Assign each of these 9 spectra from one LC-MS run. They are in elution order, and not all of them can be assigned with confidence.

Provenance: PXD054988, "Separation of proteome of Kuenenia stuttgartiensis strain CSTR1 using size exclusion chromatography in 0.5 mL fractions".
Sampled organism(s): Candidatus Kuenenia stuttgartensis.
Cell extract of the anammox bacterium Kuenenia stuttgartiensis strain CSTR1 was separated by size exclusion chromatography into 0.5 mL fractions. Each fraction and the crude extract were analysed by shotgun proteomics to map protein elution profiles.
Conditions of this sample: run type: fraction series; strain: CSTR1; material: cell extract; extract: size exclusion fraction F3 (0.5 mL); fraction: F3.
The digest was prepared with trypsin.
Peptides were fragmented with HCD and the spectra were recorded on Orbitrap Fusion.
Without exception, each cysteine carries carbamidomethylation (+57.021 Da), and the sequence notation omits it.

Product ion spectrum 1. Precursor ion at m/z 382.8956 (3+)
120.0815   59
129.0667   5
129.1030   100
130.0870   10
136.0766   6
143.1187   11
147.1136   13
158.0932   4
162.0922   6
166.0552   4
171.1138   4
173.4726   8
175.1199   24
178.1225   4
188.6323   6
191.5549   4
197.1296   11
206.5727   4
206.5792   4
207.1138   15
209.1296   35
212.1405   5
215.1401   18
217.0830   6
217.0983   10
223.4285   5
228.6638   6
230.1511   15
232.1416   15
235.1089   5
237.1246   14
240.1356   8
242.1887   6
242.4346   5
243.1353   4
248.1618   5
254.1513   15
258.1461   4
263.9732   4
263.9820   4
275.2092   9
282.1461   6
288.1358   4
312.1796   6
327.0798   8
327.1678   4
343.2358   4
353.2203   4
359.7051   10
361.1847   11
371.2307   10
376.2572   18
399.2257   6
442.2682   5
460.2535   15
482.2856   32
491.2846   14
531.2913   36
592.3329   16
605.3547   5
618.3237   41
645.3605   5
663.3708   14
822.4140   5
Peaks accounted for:
129.1030: y1-H2O
130.0870: y1-NH3
147.1136: y1
188.6323: y3++
242.1887: b2
275.2092: y2
343.2358: a3
353.2203: b3-H2O
371.2307: b3
376.2572: y3
491.2846: y4
592.3329: y5
645.3605: y6-H2O
663.3708: y6
Interpretation: LKEIATDTKK
Conf.: firm
Modified residues: none | Elemental formula: C50H91N13O17 | Bond coverage: 8 of 9
Probably co-isolated: FSAVEGR [z=2] - y1 175.1199, y2 232.1416, b2 235.1089, y3 361.1847, y4 460.2535, y5 531.2913, y6 618.3237

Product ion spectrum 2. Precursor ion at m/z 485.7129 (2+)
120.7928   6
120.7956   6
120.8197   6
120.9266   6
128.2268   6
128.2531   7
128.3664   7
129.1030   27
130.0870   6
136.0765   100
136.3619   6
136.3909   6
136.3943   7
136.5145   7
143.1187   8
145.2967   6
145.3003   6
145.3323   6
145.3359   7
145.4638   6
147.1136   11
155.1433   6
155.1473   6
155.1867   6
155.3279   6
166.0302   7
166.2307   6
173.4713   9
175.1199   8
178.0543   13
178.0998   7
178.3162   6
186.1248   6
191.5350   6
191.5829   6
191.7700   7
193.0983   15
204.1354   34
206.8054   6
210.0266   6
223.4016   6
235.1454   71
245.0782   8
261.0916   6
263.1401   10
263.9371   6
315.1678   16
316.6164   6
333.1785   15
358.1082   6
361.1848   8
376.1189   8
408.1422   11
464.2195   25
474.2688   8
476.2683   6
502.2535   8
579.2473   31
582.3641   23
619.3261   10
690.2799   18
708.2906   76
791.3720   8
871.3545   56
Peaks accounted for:
129.1030: y1-H2O
130.0870: y1-NH3
136.0765: imm(Y)
147.1136: y1
186.1248: y2-H2O
204.1354: y2
235.1454: a2
245.0782: int. ED
261.0916: int. ME
263.1401: b2
315.1678: y3-H2O
333.1785: y3
358.1082: int. EDM-H2O
376.1189: int. EDM
408.1422: int. YED
464.2195: y4
579.2473: y5
690.2799: y6-H2O
708.2906: y6
871.3545: y7
Interpretation: VYEDMEGK
Conf.: firm
Modified residues: none | Elemental formula: C41H63N9O16S | Bond coverage: 7 of 7

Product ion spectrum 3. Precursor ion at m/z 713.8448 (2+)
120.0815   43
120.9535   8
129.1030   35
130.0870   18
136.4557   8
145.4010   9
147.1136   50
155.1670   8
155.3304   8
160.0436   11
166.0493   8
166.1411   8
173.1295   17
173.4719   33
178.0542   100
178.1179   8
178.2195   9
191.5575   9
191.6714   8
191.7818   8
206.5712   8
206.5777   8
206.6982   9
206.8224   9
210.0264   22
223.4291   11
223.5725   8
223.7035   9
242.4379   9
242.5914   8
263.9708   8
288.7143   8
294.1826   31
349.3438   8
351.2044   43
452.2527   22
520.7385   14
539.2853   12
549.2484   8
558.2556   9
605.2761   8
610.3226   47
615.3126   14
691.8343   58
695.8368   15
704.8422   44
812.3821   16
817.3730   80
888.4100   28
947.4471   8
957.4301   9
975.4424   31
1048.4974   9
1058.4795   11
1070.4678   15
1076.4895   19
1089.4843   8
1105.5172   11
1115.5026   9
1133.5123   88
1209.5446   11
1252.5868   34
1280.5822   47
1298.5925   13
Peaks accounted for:
120.0815: imm(F)
129.1030: y1-H2O
130.0870: y1-NH3
147.1136: y1
173.1295: a2
294.1826: y2
351.2044: y3
452.2527: y4
539.2853: y5
558.2556: b11-H2O++
605.2761: y11-NH3++
610.3226: y6
615.3126: b5
704.8422: p-H2O++
812.3821: y8
817.3730: b7
888.4100: b8
947.4471: a9
957.4301: b9-H2O
975.4424: b9
1048.4974: a10
1058.4795: b10-H2O
1070.4678: y10
1076.4895: b10
1105.5172: a11
1115.5026: b11-H2O
1133.5123: b11
1209.5446: y11-NH3
1252.5868: a12
1280.5822: b12
Interpretation: TVREESDASTGFK
Conf.: firm
Modified residues: none | Elemental formula: C59H95N17O24 | Bond coverage: 8 of 12

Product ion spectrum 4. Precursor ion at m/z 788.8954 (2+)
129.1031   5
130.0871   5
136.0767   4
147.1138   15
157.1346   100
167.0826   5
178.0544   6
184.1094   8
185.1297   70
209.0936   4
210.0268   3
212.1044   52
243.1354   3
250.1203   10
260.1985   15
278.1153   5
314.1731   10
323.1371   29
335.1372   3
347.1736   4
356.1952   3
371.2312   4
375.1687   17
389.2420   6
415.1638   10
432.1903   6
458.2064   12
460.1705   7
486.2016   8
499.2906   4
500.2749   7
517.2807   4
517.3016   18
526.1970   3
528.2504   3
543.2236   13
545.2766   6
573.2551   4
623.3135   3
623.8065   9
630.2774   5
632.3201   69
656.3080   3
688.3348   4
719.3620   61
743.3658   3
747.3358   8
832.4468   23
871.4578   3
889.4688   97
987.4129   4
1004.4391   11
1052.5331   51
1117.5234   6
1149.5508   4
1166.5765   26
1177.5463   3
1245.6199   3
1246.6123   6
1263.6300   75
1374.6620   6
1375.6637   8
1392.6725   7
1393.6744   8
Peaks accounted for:
129.1031: y1-H2O
130.0871: y1-NH3
136.0767: imm(Y)
147.1138: y1
157.1346: a2
184.1094: int. PN-CO
185.1297: b2
212.1044: int. PN
243.1354: int. IE
250.1203: int. NY-CO
260.1985: y2
278.1153: int. NY
314.1731: b3
335.1372: int. NYG
371.2312: y3-H2O
375.1687: int. PNY
389.2420: y3
432.1903: int. PNYG
460.1705: int. SDQE
499.2906: y4-H2O
500.2749: y4-NH3
517.3016: y4
545.2766: int. PNYGL
623.3135: y11-H2O++
623.8065: y11-NH3++
688.3348: b6
719.3620: y6
832.4468: y7
871.4578: y8-H2O
889.4688: y8
1052.5331: y9
1149.5508: y10-NH3
1166.5765: y10
1245.6199: y11-H2O
1246.6123: y11-NH3
1263.6300: y11
1374.6620: y12-H2O
1375.6637: y12-H2O isotope
1392.6725: y12
1393.6744: y12 isotope
Interpretation: AIEPNYGLSDQEIK
Conf.: firm
Modified residues: none | Elemental formula: C69H109N17O25 | Bond coverage: 11 of 13

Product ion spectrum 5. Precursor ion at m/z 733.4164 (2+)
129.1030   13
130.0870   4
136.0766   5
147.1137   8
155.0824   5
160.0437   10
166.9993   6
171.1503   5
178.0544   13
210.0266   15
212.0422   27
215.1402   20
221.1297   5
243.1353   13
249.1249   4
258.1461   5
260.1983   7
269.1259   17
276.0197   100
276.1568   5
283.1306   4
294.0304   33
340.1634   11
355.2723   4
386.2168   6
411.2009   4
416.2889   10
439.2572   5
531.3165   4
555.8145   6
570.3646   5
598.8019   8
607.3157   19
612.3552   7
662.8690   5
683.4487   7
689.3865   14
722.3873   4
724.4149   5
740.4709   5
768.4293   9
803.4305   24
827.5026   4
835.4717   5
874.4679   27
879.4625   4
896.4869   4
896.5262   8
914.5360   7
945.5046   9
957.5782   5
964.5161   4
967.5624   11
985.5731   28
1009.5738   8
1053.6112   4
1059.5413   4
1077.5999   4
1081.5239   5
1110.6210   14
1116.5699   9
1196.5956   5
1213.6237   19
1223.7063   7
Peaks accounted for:
129.1030: y1-H2O
130.0870: y1-NH3
147.1137: y1
215.1402: a2
243.1353: b2
258.1461: y2-H2O
276.1568: y2
439.2572: b4-H2O
555.8145: y9++
612.3552: y10++
724.4149: p-H2O++
768.4293: y6
835.4717: b7
879.4625: y7-NH3
896.4869: y7
964.5161: b8
1009.5738: y8
1077.5999: b9
1110.6210: y9
1223.7063: y10
Interpretation: EIITLQHELIEK
Conf.: firm
Modified residues: none | Elemental formula: C66H112N16O21 | Bond coverage: 10 of 11

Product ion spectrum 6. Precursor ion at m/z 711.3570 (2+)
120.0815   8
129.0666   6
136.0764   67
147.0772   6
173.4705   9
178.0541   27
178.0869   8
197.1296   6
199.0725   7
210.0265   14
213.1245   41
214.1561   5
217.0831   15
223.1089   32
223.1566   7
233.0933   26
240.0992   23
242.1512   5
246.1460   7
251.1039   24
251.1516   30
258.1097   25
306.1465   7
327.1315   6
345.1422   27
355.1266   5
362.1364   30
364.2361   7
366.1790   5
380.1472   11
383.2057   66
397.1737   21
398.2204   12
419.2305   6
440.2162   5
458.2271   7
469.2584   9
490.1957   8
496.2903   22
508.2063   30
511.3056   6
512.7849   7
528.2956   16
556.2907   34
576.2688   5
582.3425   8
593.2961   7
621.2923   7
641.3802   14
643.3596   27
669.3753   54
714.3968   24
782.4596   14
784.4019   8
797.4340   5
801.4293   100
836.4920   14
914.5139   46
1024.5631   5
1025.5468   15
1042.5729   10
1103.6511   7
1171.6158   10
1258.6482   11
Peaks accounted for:
120.0815: imm(F)
136.0764: imm(Y)
199.0725: int. SE-H2O
214.1561: int. QI-CO
217.0831: int. SE
223.1089: a2
223.1566: int. LH-CO
233.0933: b2-H2O
240.0992: int. EQ-H2O
242.1512: int. QI
246.1460: y2
251.1039: b2
251.1516: int. LH
258.1097: int. EQ
306.1465: int. SAF
327.1315: int. SEQ-H2O
345.1422: int. SEQ
362.1364: b3-H2O
364.2361: int. LHL
366.1790: y3-NH3
380.1472: b3
383.2057: y3
398.2204: int. FLH
419.2305: int. ISAF
458.2271: int. SEQI
469.2584: int. AFLH
490.1957: b4-H2O
496.2903: y4
508.2063: b4
511.3056: int. FLHL
512.7849: y9-H2O++
593.2961: a5
621.2923: b5
643.3596: y5
714.3968: y6
784.4019: y7-NH3
801.4293: y7
914.5139: y8
1024.5631: y9-H2O
1025.5468: y9-NH3
1042.5729: y9
1171.6158: y10
1258.6482: y11
Interpretation: YSEQISAFLHLN
Conf.: firm
Modified residues: none | Elemental formula: C65H96N16O20 | Bond coverage: 10 of 11

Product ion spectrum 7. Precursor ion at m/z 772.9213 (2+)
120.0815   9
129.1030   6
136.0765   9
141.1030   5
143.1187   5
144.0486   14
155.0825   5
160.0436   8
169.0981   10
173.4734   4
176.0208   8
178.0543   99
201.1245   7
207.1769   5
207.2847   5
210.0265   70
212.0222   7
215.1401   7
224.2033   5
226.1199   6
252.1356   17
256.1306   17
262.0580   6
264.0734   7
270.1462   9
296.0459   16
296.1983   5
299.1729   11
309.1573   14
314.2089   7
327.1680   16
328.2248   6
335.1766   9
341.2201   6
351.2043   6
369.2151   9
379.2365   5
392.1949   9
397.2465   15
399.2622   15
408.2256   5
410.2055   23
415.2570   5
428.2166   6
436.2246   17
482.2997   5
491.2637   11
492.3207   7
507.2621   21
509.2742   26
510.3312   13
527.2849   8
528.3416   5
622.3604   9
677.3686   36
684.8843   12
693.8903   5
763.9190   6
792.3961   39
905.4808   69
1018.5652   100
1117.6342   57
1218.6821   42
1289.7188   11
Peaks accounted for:
129.1030: y1-H2O
141.1030: int. PA-CO
155.0825: int. GP
169.0981: int. PA
201.1245: int. TV
226.1199: int. GPA
252.1356: int. PAT-H2O
256.1306: b3
270.1462: int. PAT
296.1983: int. TVI-H2O
299.1729: a4
309.1573: b4-H2O
314.2089: int. TVI
327.1680: b4
335.1766: y3
369.2151: int. PATV
410.2055: b5-H2O
428.2166: b5
436.2246: y4
482.2997: int. PATVI
507.2621: y5
509.2742: b6-H2O
527.2849: b6
622.3604: b7-H2O
677.3686: y7
684.8843: y14-H2O++
693.8903: y14++
763.9190: p-H2O++
792.3961: y8
905.4808: y9
1018.5652: y10
1117.6342: y11
1218.6821: y12
1289.7188: y13
Interpretation: TGPATVIIDGIATGMK
Conf.: firm
Modified residues: none | Elemental formula: C67H117N17O22S | Bond coverage: 11 of 15

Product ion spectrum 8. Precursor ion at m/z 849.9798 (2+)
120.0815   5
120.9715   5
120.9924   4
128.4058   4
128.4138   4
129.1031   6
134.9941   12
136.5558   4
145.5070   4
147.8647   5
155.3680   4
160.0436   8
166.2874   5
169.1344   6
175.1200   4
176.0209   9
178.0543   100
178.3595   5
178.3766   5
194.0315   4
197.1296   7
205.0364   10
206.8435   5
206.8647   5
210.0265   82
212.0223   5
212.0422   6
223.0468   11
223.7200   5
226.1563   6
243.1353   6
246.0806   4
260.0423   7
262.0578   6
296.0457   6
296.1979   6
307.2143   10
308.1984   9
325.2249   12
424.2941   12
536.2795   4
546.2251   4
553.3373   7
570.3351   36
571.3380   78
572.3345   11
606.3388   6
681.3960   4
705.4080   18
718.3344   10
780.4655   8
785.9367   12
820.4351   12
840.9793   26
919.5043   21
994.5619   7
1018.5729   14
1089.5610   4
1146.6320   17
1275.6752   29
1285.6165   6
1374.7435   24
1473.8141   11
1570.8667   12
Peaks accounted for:
120.0815: imm(F)
175.1200: y1
226.1563: b2
296.1979: int. PVV
307.2143: b3-H2O
308.1984: b3-NH3
325.2249: b3
424.2941: b4
553.3373: b5
606.3388: y5
681.3960: b6
705.4080: y6
780.4655: b7
785.9367: y14++
820.4351: y7
840.9793: p-H2O++
919.5043: y8
994.5619: b9
1018.5729: y9
1146.6320: y10
1275.6752: y11
1374.7435: y12
1473.8141: y13
1570.8667: y14
Interpretation: KPVVEQVVDVFNGIR
Conf.: firm
Modified residues: none | Elemental formula: C77H127N21O22 | Bond coverage: 11 of 14

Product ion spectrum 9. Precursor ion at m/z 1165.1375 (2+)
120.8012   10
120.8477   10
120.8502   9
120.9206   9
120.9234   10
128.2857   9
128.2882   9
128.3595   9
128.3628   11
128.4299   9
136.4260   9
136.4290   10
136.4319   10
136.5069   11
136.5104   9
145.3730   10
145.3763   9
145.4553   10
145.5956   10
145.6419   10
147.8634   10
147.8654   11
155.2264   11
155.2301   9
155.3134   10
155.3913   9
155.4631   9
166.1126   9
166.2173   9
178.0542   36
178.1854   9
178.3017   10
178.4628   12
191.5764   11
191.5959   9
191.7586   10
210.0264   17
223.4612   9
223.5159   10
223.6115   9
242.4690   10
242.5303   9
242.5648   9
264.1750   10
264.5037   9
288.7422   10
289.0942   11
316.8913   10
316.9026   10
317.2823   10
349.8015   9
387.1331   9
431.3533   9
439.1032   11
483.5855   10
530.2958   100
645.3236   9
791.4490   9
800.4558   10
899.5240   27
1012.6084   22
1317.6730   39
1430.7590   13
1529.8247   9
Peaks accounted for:
530.2958: y5
645.3236: y6
800.4558: b8
899.5240: b9
1012.6084: b10
1317.6730: y12
1430.7590: y13
1529.8247: y14
Interpretation: IKDGSVSIVLPDSILFDPGQTK
Conf.: tentative